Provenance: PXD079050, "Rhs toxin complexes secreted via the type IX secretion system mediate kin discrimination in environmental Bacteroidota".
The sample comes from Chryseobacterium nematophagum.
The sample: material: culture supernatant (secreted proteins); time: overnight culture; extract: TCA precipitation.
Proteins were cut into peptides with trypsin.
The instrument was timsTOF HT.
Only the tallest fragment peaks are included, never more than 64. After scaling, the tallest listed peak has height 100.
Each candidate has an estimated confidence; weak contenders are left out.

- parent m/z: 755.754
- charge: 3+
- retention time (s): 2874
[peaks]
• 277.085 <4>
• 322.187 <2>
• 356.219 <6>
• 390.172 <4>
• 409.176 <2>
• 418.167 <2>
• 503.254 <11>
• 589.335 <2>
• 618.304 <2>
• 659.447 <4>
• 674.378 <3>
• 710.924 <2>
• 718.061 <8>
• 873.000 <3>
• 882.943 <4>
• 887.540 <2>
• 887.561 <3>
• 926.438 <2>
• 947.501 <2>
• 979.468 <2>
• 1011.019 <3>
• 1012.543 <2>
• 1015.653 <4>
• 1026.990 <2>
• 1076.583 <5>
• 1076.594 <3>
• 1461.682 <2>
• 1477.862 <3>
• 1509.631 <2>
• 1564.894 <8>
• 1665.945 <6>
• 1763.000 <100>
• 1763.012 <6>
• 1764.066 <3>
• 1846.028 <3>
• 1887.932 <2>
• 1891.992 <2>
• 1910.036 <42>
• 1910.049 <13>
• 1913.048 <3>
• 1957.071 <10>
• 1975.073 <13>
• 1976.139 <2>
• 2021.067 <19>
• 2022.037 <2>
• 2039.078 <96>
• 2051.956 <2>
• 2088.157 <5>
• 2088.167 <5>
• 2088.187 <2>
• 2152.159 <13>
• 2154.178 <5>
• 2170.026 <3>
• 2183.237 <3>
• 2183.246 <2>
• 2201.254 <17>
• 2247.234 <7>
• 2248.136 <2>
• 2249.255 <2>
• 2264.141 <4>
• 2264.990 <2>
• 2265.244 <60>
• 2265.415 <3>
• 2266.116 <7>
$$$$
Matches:
#1 IIEM(+15.99)PTSGYIEKDLSAILKK 0.99
Modified residues: oxidation on M4 | Molecular formula: C102H173N23O32S | Theoretical neutral mass: 2264.2338 Da | Matched intensity: 76% | Bonds covered: 12 of 19 | Precursor neutral mass: 2264.240 Da | Order not fixed by the main ion series: Y9-E11, D13-L14, S15-A16, I17-K20
Peak labels: 277.09 (internal EM(+15.99)); 356.22 (b3+); 390.17 (internal IEM(+15.99)); 409.18 (internal TSGY); 503.25 (b4+); 659.45 (y6+); 710.92 (y12++); 718.06 (y19+++); 873.00 (y16-H2O++); 882.94 (b16++); 887.56 (y8+); 1015.65 (y9+); 1076.58 (y19++); 1477.86 (y13+); 1564.89 (y14+); 1665.95 (y15+); 1763.00 (y16+); 1846.03 (y17-CH4SO+); 1910.04 (y17+); 1975.07 (y18-CH4SO+); 2021.07 (y18-H2O+); 2022.04 (y18-NH3+); 2039.08 (y18+); 2088.17 (y19-CH4SO+); 2152.16 (y19+); 2265.24 (prec+)